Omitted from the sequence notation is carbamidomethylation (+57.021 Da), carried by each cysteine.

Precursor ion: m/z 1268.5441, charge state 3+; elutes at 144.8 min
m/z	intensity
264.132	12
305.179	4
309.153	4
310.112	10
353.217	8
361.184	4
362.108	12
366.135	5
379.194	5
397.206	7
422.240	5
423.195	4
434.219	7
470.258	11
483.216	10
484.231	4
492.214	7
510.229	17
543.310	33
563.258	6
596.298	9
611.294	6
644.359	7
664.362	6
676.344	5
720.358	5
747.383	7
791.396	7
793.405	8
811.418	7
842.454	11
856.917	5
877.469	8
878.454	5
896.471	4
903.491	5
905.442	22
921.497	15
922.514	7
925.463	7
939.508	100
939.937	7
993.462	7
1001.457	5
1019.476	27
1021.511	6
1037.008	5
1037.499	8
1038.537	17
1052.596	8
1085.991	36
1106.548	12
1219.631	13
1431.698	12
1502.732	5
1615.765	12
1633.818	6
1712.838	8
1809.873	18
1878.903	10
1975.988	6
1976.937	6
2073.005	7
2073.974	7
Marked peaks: 543.31 y5, 644.36 y6 +T, 842.45 y8 +PT, 939.51 y9 +P, 470.26 y9(2+), 1052.60 y10 +L, 1502.73 y14, 310.11 b3 +GHD, 423.20 b4 +L, 510.23 b5 +S, 720.36 b7 +PL, 791.40 b8 +A, 993.46 b10 +SD, 1106.55 b11 +I, 1219.63 b12 +L, 921.50 y9-H2O, 492.21 b5-H2O, 397.21 int PPTT
Candidate: GHDLSPLASDILTNTS[Phospho]GS[Phospho]MDEGDDYLPPTTPAVEK (confidence 25%) / GHDLSPLASDILTNT[Phospho]S[Phospho]GSMDEGDDYLPPTTPAVEK (confidence 15%) / GHDLSPLASDILTNT[Phospho]SGS[Phospho]MDEGDDYLPPTTPAVEK (confidence 15%) / GHDLSPLASDILT[Phospho]NTS[Phospho]GSMDEGDDYLPPTTPAVEK (confidence 10%) / none of these (confidence 35%)
Same sequence; the site is what is uncertain.
Precursor neutral mass: 3802.610 Da

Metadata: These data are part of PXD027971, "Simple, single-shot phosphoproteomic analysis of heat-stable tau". Species listed for the study: Macaca mulatta and Rattus norvegicus. Digestion was done with trypsin. Spectra from Q Exactive.